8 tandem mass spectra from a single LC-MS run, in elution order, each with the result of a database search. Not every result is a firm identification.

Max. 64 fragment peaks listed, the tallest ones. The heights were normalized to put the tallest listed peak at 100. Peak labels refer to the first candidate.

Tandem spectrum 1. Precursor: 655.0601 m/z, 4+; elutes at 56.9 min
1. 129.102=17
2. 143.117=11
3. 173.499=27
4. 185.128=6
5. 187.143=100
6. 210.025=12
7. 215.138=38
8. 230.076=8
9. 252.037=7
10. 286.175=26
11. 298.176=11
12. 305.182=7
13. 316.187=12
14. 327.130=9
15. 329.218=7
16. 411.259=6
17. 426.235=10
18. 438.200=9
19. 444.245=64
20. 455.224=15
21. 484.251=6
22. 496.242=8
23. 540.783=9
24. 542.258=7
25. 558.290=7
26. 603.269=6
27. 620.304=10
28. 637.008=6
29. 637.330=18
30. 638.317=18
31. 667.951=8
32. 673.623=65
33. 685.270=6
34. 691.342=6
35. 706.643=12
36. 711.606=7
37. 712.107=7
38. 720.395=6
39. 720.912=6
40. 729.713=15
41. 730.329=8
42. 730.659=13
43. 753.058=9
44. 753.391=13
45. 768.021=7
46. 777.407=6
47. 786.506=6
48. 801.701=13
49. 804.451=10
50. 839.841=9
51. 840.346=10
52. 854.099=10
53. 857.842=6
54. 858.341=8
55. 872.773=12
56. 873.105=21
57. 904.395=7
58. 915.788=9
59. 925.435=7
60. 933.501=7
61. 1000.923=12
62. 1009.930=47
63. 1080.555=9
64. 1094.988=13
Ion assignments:
ion	m/z
a(2)	187.143
y(19)+++	673.623
y(19)++	1009.930
b(2)	215.138
int TIA	286.175
y(1)-H2O	129.102
y(21)+++ iso1	730.659
y(21)++	1094.988
y(23)+++	801.701
b(3)	316.187
y(19)-H2O++	1000.923
y(20)+++	706.643
b(3)-H2O	298.176
y(16)++ iso1	840.346
y(16)++	839.841
y(21)+++	730.329
y(22)+++	768.021
y(3)	305.182
y(13)++	685.270
y(6)	691.342
b(4)-H2O	411.259
int IA	185.128
Match: TITIAVPDKATHDGSSC[Carbamidomethyl]GDDRN[Deamidated]SAK (85%)
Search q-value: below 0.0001

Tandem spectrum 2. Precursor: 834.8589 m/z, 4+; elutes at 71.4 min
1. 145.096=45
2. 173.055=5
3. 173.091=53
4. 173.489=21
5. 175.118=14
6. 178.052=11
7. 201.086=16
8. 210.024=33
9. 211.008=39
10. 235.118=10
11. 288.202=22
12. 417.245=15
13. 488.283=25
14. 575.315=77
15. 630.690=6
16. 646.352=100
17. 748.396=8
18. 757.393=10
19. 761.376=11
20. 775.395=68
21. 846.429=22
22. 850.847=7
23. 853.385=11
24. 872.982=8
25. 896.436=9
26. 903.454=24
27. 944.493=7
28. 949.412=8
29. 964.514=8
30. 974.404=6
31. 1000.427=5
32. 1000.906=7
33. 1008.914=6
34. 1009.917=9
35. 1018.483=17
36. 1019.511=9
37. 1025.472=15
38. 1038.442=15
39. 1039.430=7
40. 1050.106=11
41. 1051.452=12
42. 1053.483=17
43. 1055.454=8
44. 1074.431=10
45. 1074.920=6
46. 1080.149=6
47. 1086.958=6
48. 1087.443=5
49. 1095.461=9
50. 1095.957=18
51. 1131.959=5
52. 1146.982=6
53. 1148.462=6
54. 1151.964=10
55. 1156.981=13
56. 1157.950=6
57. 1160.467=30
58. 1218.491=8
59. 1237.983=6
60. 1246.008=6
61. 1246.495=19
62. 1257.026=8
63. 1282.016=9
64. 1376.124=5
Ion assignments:
ion	m/z
y(6)	646.352
y(5)	575.315
y(7)	775.395
b(2)	173.091
a(2)	145.096
b(21)++	1160.467
y(4)	488.283
y(9)	903.454
y(2)	288.202
y(8)	846.429
b(20)++	1095.957
int AE	201.086
b(10)	1025.472
b(19)++	1038.442
y(3)	417.245
y(1)	175.118
b(21)-NH3++	1151.964
int PH	235.118
y(7)-H2O	757.393
b(9)	896.436
y(29)+++	1055.454
b(18)++	974.404
b(23)++	1246.008
b(20)-H2O++	1086.958
b(20)-NH3++	1087.443
Match: TAMSTPHVAEPAEN[Deamidated]EHDEQDENGAEASAELR (70%) / TAMSTPHVAEPAENEHDEQDEN[Deamidated]GAEASAELR (15%)
Positional isomers that this scan does not fully resolve.

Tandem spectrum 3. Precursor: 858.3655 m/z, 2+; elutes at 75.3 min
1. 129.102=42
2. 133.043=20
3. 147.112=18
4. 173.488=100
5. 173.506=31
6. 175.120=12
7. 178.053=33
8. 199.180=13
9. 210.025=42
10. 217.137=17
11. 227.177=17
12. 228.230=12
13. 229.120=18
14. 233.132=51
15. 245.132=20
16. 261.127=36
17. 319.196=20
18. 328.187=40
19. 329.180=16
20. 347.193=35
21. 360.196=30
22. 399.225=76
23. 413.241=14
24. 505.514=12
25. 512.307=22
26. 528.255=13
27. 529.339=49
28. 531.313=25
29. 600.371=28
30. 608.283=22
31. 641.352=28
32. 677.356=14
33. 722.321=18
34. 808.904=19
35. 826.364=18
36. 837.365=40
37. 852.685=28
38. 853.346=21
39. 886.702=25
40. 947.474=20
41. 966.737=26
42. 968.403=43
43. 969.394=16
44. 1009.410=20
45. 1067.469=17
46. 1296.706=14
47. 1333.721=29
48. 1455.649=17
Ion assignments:
ion	m/z
a(2)	233.132
y(8)	968.403
y(7)	837.365
b(2)	261.127
b(3)	360.196
y(5)	608.283
imm. C(cam)	133.043
y(6)	722.321
prec-CH4SO++	826.364
y(9)	1067.469
y(1)	175.120
Match: M[Oxidation]IVEC[Carbamidomethyl]VMN[Deamidated]NATC[Carbamidomethyl]TR (80%) / M[Oxidation]IVEC[Carbamidomethyl]VMNN[Deamidated]ATC[Carbamidomethyl]TR (15%)
Positional isomers that this scan does not fully resolve.

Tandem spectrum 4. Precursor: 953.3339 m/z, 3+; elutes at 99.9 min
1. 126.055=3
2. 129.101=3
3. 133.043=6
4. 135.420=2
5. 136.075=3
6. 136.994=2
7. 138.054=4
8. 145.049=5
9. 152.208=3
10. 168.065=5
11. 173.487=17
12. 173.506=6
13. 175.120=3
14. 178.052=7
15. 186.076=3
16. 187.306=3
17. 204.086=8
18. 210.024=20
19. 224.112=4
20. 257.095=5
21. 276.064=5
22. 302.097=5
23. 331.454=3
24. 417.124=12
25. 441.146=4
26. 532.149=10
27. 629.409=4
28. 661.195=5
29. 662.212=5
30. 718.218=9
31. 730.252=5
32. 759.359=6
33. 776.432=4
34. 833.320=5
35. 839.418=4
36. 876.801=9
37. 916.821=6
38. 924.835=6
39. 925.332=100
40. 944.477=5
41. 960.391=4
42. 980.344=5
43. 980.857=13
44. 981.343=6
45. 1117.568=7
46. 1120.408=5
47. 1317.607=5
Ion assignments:
ion	m/z
y(15)++	925.332
y(16)-NH3++	980.857
b(3)	417.124
b(4)	532.149
b(6)	718.218
y(14)++	876.801
imm. C(cam)	133.043
y(15)-NH3++	916.821
int DEG	302.097
y(9)	1120.408
y(16)-H2O++	980.344
b(5)	661.195
int C[Carbamidomethyl]D	276.064
int PPMC[Carbamidomethyl]ED	730.252
b(2)	257.095
y(8)	960.391
y(1)	175.120
imm. Y	136.075
Match: C[Pyro-carbamidomethyl]IC[Carbamidomethyl]DEGYQPPMC[Carbamidomethyl]EDC[Carbamidomethyl]PSC[Carbamidomethyl]GSHC[Carbamidomethyl]R (40%)

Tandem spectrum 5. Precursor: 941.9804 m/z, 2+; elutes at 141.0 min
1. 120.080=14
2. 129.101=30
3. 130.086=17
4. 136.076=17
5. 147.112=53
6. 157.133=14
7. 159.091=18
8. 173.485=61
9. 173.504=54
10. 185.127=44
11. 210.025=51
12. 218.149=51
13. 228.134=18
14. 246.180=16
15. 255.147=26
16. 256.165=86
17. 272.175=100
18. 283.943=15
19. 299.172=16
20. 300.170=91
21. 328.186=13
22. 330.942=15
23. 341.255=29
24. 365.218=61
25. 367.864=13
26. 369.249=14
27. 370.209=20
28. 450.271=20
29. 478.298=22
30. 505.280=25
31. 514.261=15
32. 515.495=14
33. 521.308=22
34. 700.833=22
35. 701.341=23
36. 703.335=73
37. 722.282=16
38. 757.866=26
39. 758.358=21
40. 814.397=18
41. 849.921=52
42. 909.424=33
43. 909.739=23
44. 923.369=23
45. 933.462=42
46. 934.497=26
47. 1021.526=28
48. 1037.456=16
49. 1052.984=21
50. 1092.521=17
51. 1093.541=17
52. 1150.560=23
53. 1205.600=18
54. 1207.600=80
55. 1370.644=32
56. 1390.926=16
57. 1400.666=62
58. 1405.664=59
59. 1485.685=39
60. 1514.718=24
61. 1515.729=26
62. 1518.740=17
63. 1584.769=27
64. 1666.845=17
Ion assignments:
ion	m/z
b(3)	256.165
y(13)	1400.666
y(3)	365.218
b(14)	1405.664
y(1)	147.112
y(16)++	849.921
y(2)	218.149
b(2)	185.127
prec-NH3++	933.462
y(1)-H2O	129.101
a(4)	341.255
y(14)++	757.866
y(9)-NH3	934.497
y(14) iso1	1515.729
y(14)	1514.718
y(13)++ iso1	701.341
y(4)	478.298
y(13)++	700.833
int AALN	370.209
y(15)++	814.397
b(15)	1518.740
y(1)-NH3	130.086
int ALN	299.172
imm. F	120.080
b(4)	369.249
a(2)	157.133
Match: LAALNPESNTSGLDIFAK + a sodium ion in place of a proton (+21.982 Da) (site open) (40%)

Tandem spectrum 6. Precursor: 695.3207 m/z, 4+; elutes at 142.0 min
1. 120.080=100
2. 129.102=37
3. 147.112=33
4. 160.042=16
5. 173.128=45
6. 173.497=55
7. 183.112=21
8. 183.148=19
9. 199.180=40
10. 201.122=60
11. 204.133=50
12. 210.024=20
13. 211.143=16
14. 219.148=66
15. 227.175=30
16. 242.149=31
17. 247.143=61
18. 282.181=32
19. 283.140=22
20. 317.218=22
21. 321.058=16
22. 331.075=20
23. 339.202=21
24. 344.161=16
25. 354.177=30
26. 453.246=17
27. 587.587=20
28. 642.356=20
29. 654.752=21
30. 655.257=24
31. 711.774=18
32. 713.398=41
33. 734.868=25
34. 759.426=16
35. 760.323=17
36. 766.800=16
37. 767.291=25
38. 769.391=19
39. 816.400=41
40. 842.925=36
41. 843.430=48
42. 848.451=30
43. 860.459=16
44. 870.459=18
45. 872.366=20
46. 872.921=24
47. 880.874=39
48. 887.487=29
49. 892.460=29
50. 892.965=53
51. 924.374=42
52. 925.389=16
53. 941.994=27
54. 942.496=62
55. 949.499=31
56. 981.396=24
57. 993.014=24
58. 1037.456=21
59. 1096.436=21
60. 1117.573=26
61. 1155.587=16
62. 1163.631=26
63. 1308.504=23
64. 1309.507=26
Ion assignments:
ion	m/z
imm. F	120.080
a(2)	219.148
b(2)	247.143
b(8)-NH3	843.430
y(15)++	924.374
b(7)	713.398
y(14)++	880.874
y(1)-H2O	129.102
y(1)	147.112
int LPA	282.181
int PANA	354.177
y(10) iso1	1309.507
y(12)-NH3++	767.291
y(7)	981.396
y(10)++ iso1	655.257
y(10)	1308.504
int PAN	283.140
int PLQ	339.202
y(8)	1096.436
y(10)++	654.752
b(6)	642.356
y(14)-NH3++	872.366
y(14)+++	587.587
y(11)++	711.774
int PLQN	453.246
b(8)	860.459
y(12)-H2O++	766.800
Match: FVLPANAFASPLQNPDN[Deamidated]HC[Carbamidomethyl]FC[Carbamidomethyl]TEK (85%)
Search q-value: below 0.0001

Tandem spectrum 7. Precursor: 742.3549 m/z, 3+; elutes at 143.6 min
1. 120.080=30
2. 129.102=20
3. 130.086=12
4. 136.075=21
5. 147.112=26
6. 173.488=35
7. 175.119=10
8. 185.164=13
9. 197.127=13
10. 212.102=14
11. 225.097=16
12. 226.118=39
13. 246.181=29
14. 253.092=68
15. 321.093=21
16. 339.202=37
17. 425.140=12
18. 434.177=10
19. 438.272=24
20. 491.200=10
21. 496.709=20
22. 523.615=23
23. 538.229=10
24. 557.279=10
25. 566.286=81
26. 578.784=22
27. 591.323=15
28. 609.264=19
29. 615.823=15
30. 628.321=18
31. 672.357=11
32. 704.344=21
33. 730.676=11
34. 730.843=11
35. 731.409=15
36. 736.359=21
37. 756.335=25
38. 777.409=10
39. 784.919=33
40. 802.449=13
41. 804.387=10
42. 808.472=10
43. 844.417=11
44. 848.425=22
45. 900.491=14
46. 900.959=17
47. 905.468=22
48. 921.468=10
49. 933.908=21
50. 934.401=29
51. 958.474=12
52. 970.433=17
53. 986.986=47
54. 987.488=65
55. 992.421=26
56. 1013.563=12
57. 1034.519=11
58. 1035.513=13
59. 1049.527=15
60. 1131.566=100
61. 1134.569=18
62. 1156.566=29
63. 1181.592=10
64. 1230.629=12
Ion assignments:
ion	m/z
b(2)	253.092
y(18)++ iso1	987.488
y(18)++	986.986
imm. F	120.080
y(2)	246.181
b(17)++ iso1	934.401
y(1)	147.112
b(9)	992.421
b(7)	756.335
y(8)-H2O	905.468
prec-H2O+++	736.359
b(17)++	933.908
y(1)-H2O	129.102
b(9)++	496.709
b(6)	609.264
y(10)	1134.569
y(16)++	900.959
a(2)	225.097
y(17)++	958.474
b(4)	425.140
y(1)-NH3	130.086
y(15)++	844.417
y(7)	808.472
b(5)	538.229
Match: DHGDLAFVDVPNDSSFQIVK with a sodium ion in place of a proton (+21.982 Da) (unlocalised) (90%)

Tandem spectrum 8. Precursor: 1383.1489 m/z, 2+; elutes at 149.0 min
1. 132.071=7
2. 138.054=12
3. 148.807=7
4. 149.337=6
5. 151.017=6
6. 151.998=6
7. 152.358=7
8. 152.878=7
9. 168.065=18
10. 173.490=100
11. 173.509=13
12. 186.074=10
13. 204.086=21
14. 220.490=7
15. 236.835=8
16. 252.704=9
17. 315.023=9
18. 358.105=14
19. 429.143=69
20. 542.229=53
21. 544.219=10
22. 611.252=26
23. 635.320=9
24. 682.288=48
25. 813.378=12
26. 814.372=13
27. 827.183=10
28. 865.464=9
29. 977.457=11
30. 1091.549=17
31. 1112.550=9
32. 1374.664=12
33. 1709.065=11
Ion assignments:
ion	m/z
b(4)	429.143
b(5)	542.229
b(7)-H2O	682.288
b(6)-H2O	611.252
y(9)	1091.549
b(3)	358.105
b(8)	813.378
y(8)-NH3	977.457
y(7)	865.464
y(20)++	1112.550
Match: C[Pyro-carbamidomethyl]VDALSAISVQTATC[Carbamidomethyl]NPEAESQKFR (40%)

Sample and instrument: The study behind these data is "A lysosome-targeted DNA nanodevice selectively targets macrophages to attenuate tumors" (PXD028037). Source organism: Mus musculus. enzyme=trypsin. How were the spectra acquired? On Orbitrap Fusion Lumos, using HCD.